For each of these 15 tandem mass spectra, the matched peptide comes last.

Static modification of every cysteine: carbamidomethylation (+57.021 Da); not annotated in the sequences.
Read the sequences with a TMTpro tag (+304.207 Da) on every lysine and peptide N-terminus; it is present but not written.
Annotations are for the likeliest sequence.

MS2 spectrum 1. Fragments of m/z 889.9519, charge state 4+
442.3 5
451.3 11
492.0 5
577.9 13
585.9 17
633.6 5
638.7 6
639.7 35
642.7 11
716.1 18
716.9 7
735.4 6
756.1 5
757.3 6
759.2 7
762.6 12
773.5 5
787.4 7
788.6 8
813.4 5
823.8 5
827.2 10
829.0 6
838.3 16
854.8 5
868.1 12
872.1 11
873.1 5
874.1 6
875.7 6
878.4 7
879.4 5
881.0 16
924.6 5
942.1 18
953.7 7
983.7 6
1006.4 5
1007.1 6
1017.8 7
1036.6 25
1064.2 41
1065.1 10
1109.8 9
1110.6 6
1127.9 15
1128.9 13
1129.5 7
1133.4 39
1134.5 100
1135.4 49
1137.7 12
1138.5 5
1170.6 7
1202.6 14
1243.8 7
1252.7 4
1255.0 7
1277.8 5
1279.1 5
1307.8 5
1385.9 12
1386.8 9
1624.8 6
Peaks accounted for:
451.3	y1
492.0	y3^2
577.9	y5^2
642.7	y6^2
762.6	b10^2
773.5	y8^2
787.4	b4
827.2	b11^2
838.3	y9^2
942.1	b13^2
1006.4	b14^2
1017.8	y12^2
1036.6	y4-17 or b21^3
1064.2	b15^2
1252.7	b18^2
1279.1	b19-18^2
1385.9	y18^2
First choice: NRPDYVSEEEEDDEDFETAVKK
Confidence: very high, 99%
Modifications: only the fixed ones | Source protein: E3 SUMO-protein ligase RanBP2 (RANBP2, P49792)

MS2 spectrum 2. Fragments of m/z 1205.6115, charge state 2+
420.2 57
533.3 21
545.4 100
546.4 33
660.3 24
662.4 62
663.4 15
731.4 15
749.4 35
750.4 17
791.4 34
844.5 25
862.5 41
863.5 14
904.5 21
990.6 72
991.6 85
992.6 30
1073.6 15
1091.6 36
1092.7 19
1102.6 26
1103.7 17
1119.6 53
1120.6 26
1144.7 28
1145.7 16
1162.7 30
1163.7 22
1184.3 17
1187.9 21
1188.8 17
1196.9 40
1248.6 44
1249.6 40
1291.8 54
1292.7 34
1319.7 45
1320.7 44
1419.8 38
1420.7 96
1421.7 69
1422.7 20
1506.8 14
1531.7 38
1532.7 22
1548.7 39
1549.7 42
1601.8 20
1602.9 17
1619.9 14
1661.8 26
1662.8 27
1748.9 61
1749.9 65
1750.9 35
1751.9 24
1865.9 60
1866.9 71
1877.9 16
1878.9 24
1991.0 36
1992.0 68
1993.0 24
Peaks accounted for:
420.2	b1
533.3	b2
545.4	y4
546.4	y4 M+1
660.3	y5
662.4	b3
663.4	b3 M+1
731.4	b4-18
749.4	b4
750.4	b4 M+1
791.4	y6
844.5	b5-18
862.5	b5
863.5	b5 M+1
904.5	y7
990.6	b6
991.6	y8
992.6	y8 M+1
1073.6	b7-18
1091.6	b7
1092.7	b7 M+1
1102.6	y9-17
1103.7	y9-17 M+1
1119.6	y9
1120.6	y9 M+1
1144.7	b8-18
1162.7	b8
1163.7	b8 M+1
1196.9	prec-18^2
1248.6	y10
1249.6	y10 M+1
1291.8	b9
1292.7	b9 M+1
1319.7	y11
1320.7	y11 M+1
1419.8	b10
1420.7	y12
1421.7	y12 M+1
1506.8	b11
1548.7	y13
1549.7	y13 M+1
1601.8	b12-18
1602.9	b12-18 M+1
1619.9	b12
1661.8	y14
1662.8	y14 M+1
1748.9	y15
1749.9	y15 M+1
1865.9	b14
1866.9	b14 M+1
1877.9	y16
1991.0	y17
First choice: DLESLQTAEQSLMDLQER
Confidence: very high, 99%
Modifications: only the fixed ones | Source protein: Stromal interaction molecule 2 (STIM2, Q9P246)

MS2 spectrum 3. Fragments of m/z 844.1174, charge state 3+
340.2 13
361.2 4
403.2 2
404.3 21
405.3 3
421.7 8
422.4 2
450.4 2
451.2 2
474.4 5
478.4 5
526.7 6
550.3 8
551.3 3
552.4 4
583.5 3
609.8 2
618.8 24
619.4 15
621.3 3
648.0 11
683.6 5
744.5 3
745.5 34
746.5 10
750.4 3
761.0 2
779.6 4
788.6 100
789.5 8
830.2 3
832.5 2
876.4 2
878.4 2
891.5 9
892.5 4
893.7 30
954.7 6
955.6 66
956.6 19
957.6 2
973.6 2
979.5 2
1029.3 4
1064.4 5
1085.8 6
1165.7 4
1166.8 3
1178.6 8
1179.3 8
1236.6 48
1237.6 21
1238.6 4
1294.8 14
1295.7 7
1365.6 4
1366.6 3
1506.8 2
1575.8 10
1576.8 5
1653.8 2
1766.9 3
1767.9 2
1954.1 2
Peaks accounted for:
361.2	y2
404.3	b1
405.3	b1 M+1
421.7	b5^2
474.4	y3
478.4	b6^2
583.5	b8^2
609.8	y9-18^2
618.8	y9^2
621.3	y4
648.0	b9^2
683.6	y10^2
745.5	b4
746.5	b4 M+1
750.4	y5
779.6	y12-18^2
788.6	y12^2
878.4	y6
893.7	y14^2
955.6	b6 or b14^2
979.5	y7
1029.3	b15^2
1064.4	y17^2
1085.8	b16^2
1165.7	b8
1166.8	b8 M+1
1178.6	b17^2
1236.6	y9
1237.6	y9 M+1
1294.8	b9
1295.7	b9 M+1
1365.6	y10
1366.6	y10 M+1
1575.8	y12
1576.8	y12 M+1
First choice: VPPFPLPLEPCTQEFLWR
Confidence: very high, 99%
Modifications: only the fixed ones | Source protein: General transcription factor 3C polypeptide 1 (GTF3C1, Q12789)

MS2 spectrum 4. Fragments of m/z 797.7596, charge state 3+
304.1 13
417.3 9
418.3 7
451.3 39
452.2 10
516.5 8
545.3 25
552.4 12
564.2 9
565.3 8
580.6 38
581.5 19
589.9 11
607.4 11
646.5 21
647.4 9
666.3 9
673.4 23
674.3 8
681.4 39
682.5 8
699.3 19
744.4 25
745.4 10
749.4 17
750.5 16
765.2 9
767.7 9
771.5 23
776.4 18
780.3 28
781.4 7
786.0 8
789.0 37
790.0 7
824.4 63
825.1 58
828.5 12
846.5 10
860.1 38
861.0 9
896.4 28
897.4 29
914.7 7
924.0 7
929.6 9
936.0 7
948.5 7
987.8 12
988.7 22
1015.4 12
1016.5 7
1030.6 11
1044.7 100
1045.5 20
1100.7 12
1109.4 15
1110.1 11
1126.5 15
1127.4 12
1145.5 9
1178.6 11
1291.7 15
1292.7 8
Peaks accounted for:
304.1	y2
417.3	y3
545.3	y4
607.4	y10^2
646.5	b8^2
673.4	y5
674.3	y5 M+1
744.4	y6
745.4	y6 M+1
824.4	b11^2
860.1	b12^2
924.0	b13^2
948.5	b5
987.8	y16^2 or b14^2
1044.7	b15^2
1100.7	y9
1109.4	b16^2
1178.6	b7
1291.7	b8
1292.7	b8 M+1
First choice: LCQELTEIDQLAQQLER
Confidence: high, 90%
Modifications: only the fixed ones | Source protein: Centrosomal protein of 135 kDa (CEP135, Q66GS9)

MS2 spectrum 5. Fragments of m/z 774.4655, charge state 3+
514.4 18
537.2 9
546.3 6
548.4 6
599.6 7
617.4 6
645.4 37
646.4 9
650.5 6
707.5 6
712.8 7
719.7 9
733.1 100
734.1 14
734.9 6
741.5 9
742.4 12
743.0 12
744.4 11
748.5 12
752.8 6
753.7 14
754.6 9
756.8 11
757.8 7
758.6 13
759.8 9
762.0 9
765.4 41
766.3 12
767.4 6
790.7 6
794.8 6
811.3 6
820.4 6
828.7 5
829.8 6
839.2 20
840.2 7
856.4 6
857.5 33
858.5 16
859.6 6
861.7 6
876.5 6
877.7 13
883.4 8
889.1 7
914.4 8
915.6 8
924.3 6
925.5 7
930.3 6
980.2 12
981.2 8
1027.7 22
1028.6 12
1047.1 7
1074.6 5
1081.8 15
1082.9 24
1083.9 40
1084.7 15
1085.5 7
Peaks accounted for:
514.4	y6^2
546.3	b3
599.6	y8^2
645.4	b4
646.4	b4 M+1
733.1	y11^2
742.4	b5
790.7	y12^2
839.2	y13^2
857.5	b6
858.5	b6 M+1
914.4	b7
1027.7	y6
1028.6	y6 M+1
First choice: GLAVPDGPLGLPPKPER
Confidence: very high, 99%
Modifications: only the fixed ones | Source protein: NHS-like protein 3 (NHSL3, Q9P206)

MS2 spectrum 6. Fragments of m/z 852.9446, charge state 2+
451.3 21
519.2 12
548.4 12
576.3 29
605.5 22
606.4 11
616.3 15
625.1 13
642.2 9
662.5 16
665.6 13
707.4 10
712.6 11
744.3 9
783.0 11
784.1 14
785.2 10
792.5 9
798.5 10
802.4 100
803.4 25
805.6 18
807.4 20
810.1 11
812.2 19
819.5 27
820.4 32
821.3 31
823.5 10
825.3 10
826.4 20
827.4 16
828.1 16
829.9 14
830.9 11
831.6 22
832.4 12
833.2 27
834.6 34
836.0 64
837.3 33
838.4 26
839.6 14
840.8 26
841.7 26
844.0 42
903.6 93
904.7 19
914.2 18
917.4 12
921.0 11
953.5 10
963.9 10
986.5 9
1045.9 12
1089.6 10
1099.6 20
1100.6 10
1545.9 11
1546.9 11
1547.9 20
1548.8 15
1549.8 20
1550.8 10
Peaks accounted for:
519.2	y5
616.3	y6
802.4	y7
803.4	y7 M+1
844.0	prec-18^2
903.6	b5
904.7	b5 M+1
917.4	y8
1089.6	b6
First choice: QEIIDWPGTEGR
Confidence: high, 90%
Modifications: only the fixed ones | Source protein: Box C/D snoRNA protein 1 (ZNHIT6, Q9NWK9)

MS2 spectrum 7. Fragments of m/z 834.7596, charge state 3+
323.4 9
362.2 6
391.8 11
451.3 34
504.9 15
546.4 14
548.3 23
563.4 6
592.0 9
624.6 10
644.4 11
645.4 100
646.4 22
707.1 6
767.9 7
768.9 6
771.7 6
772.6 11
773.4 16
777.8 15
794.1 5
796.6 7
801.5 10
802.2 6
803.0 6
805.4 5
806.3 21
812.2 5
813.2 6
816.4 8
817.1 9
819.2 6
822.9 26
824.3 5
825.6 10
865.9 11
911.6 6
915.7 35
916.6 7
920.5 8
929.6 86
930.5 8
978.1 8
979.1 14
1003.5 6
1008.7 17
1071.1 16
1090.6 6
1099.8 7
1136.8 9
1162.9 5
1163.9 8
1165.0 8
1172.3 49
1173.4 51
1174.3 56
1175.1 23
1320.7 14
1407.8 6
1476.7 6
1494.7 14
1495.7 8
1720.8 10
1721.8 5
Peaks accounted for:
323.4	y3^2
362.2	b1
391.8	y4^2
451.3	y1
504.9	y6^2
546.4	b3
548.3	y2
592.0	y8^2
645.4	y3
646.4	y3 M+1
707.1	y10^2
772.6	b5
794.1	y12^2
796.6	b14^2
801.5	a6
865.9	y14^2
911.6	y5
916.6	b7
920.5	b16-18^2
929.6	b16^2
978.1	b17^2
979.1	y16^2
1003.5	b8
1008.7	y6
1071.1	y18^2
1090.6	b9
1320.7	b11
1407.8	b12
1476.7	b13-18
1494.7	b13
1495.7	b13 M+1
1720.8	b15
1721.8	b15 M+1
First choice: GPSPEGSSSTESSPEHPPK
Confidence: very high, 99%
Modifications: only the fixed ones | Source protein: Serine/arginine repetitive matrix protein 2 (SRRM2, Q9UQ35)

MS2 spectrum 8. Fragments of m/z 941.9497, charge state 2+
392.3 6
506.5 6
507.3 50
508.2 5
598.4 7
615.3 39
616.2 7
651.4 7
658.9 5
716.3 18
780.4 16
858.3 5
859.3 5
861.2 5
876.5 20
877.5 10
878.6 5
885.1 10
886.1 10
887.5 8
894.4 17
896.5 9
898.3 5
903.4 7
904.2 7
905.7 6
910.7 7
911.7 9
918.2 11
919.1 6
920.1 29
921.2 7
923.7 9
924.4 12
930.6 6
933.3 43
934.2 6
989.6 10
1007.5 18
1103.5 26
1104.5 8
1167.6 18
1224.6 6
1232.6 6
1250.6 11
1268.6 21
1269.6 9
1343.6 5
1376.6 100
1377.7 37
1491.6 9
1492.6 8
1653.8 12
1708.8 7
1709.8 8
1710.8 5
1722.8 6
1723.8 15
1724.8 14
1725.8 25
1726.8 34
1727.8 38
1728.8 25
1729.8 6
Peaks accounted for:
392.3	b1
507.3	b2
508.2	b2 M+1
598.4	y5-17
615.3	y5
616.2	y5 M+1
651.4	b4
716.3	y6
780.4	b5
858.3	y7-18
876.5	y7 or b6-18
894.4	b6
933.3	prec-18^2
989.6	y8
1007.5	b7
1103.5	y9
1104.5	y9 M+1
1167.6	b8
1232.6	y10
1250.6	b9-18
1268.6	b9
1269.6	b9 M+1
1376.6	y12
1377.7	y12 M+1
1491.6	y13
1492.6	y13 M+1
1708.8	b13
1709.8	b13 M+1
First choice: SDGSENLCTPQQSR
Confidence: very high, 99%
Modifications: only the fixed ones | Source protein: Pericentriolar material 1 protein (PCM1, Q15154)

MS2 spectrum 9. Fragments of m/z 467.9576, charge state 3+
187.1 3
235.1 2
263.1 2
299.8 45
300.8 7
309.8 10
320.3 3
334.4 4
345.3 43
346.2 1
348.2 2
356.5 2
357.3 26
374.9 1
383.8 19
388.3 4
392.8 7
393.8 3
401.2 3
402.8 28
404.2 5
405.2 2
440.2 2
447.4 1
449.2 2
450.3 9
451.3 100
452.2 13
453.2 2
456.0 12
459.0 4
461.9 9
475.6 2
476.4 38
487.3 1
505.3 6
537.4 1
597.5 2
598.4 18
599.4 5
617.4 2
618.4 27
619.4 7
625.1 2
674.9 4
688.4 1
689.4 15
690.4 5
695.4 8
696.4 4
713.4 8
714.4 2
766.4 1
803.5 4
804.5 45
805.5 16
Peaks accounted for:
299.8	y2^2
309.8	b3^2
345.3	b4^2
357.3	y3^2
383.8	y4-18^2
392.8	y4^2
402.8	b5^2
404.2	b1
405.2	b1 M+1
440.2	y5-18^2
451.3	y1
452.2	y1 M+1
461.9	prec-18^3
476.4	b6^2
505.3	b2
598.4	y2
599.4	y2 M+1
618.4	b3
619.4	b3 M+1
689.4	b4
690.4	b4 M+1
695.4	y3-18
713.4	y3
714.4	y3 M+1
804.5	b5
805.5	b5 M+1
First choice: VTLADFK
Confidence: very high, 99%
Modifications: only the fixed ones

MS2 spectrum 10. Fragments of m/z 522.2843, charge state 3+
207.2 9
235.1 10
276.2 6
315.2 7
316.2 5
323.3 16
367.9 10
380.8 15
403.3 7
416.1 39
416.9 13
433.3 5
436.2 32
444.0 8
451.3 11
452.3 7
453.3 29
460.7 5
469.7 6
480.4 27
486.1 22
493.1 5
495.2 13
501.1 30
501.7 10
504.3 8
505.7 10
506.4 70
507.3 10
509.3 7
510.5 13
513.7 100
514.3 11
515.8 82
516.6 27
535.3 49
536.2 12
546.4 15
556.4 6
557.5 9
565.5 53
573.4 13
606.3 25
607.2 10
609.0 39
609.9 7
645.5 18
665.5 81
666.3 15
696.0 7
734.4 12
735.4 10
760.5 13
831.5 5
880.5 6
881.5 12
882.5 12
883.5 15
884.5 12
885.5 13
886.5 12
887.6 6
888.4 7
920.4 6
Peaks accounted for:
276.2	y2
367.9	y6^2
403.3	y7^2
416.1	b5^2
433.3	b1
436.2	y3
460.7	y8^2
480.4	b6^2
510.5	y9^2
515.8	b7^2
516.6	prec-18^3
535.3	y4
536.2	y4 M+1
546.4	b2
556.4	b8-18^2
565.5	b8^2
606.3	y5
607.2	y5 M+1
645.5	b3 or b9^2
696.0	b10^2
734.4	y6
760.5	b4
831.5	b5
920.4	y8
First choice: QIVDAQAVCTR
Confidence: very high, 99%
Modifications: only the fixed ones | Source protein: Protein PML (PML, P29590)

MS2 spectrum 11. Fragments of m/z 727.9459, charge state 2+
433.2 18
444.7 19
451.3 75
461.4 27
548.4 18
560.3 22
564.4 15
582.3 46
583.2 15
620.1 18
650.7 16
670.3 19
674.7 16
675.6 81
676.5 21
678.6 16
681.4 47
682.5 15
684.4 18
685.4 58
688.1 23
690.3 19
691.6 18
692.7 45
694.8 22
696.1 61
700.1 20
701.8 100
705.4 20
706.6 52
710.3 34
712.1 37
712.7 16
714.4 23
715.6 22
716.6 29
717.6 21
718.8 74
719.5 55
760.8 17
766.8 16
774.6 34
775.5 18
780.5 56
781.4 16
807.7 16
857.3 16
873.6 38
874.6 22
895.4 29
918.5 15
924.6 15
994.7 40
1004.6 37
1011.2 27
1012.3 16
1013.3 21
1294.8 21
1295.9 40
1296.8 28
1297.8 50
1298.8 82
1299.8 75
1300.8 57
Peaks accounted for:
451.3	y1
461.4	b2
560.3	b3
564.4	y2-18
582.3	y2
583.2	y2 M+1
675.6	b4
676.5	b4 M+1
681.4	y3
682.5	y3 M+1
718.8	prec-18^2
774.6	b5
775.5	b5 M+1
780.5	y4
781.4	y4 M+1
873.6	b6
874.6	b6 M+1
994.7	y6
1004.6	b7
First choice: GVVDVVMK
Confidence: very high, 99%
Modifications: only the fixed ones | Source protein: Ribosome-releasing factor 2, mitochondrial (GFM2, Q969S9)

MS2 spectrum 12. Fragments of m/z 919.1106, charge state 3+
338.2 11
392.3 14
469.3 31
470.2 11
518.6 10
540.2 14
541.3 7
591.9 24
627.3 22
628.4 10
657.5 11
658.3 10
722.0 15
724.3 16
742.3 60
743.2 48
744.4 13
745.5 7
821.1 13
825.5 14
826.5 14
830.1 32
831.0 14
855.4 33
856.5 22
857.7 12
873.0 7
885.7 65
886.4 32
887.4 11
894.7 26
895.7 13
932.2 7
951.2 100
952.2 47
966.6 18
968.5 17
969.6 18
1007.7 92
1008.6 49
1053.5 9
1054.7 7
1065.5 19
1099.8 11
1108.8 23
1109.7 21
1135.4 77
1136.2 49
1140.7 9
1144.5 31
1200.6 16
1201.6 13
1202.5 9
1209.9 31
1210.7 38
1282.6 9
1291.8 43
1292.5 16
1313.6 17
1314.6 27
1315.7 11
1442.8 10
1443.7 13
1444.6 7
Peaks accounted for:
338.2	y2
392.3	b1
469.3	y3
470.2	y3 M+1
540.2	y4
541.3	y4 M+1
627.3	y5
628.4	y5 M+1
657.5	y11^2
722.0	y12^2 or b10^2
724.3	y6-18
742.3	y6
821.1	b12-18^2
830.1	b12^2
855.4	y7
856.5	y7 M+1
885.7	b13-18^2
894.7	b13^2
951.2	b14^2
966.6	b6
968.5	y8
1007.7	b15^2
1053.5	b7
1054.7	b7 M+1
1065.5	b16^2
1099.8	b17-18^2
1108.8	b17^2
1135.4	b18-18^2
1144.5	b18^2
1200.6	b8
1201.6	b8 M+1
1209.9	b19^2
1313.6	y11 or b9
1442.8	b10 or y12
First choice: SPSQDFSFIEDTEILDSAMYR
Confidence: very high, 99%
Modifications: only the fixed ones | Source protein: 182 kDa tankyrase-1-binding protein (TNKS1BP1, Q9C0C2)

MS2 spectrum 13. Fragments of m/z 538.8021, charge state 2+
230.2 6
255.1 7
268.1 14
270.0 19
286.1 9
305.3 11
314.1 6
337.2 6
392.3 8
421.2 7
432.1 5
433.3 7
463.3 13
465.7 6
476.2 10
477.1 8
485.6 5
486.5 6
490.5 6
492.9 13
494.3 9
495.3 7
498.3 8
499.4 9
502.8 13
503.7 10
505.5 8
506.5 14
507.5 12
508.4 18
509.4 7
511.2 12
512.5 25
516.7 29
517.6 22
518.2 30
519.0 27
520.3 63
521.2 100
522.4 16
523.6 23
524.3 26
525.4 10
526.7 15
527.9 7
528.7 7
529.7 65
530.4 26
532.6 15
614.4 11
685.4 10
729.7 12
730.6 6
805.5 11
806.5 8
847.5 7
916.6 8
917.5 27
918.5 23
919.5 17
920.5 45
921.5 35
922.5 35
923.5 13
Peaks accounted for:
255.1	y2-17
392.3	b1
463.3	b2
529.7	prec-18^2
614.4	y6
685.4	y7
805.5	b6
First choice: SAPGTSPR
Confidence: high, 90%
Modifications: only the fixed ones | Source protein: Protein ENL (MLLT1, Q03111)

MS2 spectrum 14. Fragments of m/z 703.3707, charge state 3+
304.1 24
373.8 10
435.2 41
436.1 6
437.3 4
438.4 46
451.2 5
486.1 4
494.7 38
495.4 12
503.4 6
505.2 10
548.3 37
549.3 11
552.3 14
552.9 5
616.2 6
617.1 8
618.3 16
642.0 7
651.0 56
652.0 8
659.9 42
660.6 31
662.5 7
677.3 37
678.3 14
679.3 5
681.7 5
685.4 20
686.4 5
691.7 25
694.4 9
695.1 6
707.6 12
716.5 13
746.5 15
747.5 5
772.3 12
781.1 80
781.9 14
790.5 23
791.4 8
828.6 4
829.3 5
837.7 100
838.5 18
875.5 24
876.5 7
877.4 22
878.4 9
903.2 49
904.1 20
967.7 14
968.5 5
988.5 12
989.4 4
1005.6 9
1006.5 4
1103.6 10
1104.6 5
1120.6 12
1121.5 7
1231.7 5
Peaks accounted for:
304.1	y2
373.8	b4^2
435.2	y3
436.1	y3 M+1
438.4	b5^2
503.4	y8^2
505.2	b2
548.3	y4
549.3	y4 M+1
617.1	y10^2
618.3	b3
651.0	b9-18^2
659.9	b9^2
677.3	y5
678.3	y5 M+1
681.7	y11^2
707.6	b10-18^2
716.5	b10^2
746.5	b4
747.5	b4 M+1
781.1	b11^2
790.5	y6
791.4	y6 M+1
828.6	b12-18^2
837.7	b12^2
875.5	b5
876.5	b5 M+1
877.4	y7
878.4	y7 M+1
903.2	b13^2
967.7	b14^2
988.5	b6
989.4	b6 M+1
1005.6	y8
1006.5	y8 M+1
1103.6	b7
1104.6	b7 M+1
1120.6	y9
1121.5	y9 M+1
1231.7	b8
First choice: AEIQELDQSLELMER
Confidence: very high, 99%
Modifications: only the fixed ones | Source protein: HAUS augmin-like complex subunit 5 (HAUS5, O94927)

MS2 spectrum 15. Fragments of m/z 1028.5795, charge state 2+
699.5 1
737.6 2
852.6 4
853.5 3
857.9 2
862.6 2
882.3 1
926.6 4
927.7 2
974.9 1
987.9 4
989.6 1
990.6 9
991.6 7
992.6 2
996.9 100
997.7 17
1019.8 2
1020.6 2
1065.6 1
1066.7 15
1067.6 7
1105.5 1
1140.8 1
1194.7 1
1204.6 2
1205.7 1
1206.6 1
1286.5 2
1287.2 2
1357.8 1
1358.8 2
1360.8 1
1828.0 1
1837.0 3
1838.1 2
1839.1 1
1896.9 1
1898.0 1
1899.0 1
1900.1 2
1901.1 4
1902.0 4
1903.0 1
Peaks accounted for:
699.5	y3
737.6	b1
852.6	b2
853.5	b2 M+1
862.6	y4
990.6	y6
1019.8	prec-18^2
1066.7	b4
1067.6	b4 M+1
1194.7	b6
1204.6	y8
1205.7	y8 M+1
1357.8	b7
First choice: KDVDGAYM[Oxidation]TK
Confidence: high, 90%
Modifications: oxidation on M8 | Source protein: Keratin, type II cytoskeletal 1 (KRT1, P04264)

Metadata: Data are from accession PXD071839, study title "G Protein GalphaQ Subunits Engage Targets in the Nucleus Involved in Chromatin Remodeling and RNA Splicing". This sample is of Homo sapiens origin. Sample details: strain: HEK293A; material: cells; extract: streptavidin pulldown of biotinylated proteins; multiplexed conditions: Galphaq(Q209L)-TurboID, Galphaq(wild type)-TurboID, TurboID-CaaX control. Proteolytic enzyme: trypsin. MS2 spectra: CID, acquired on Orbitrap Fusion. Expect fragment mass errors of up to 0.5 m/z.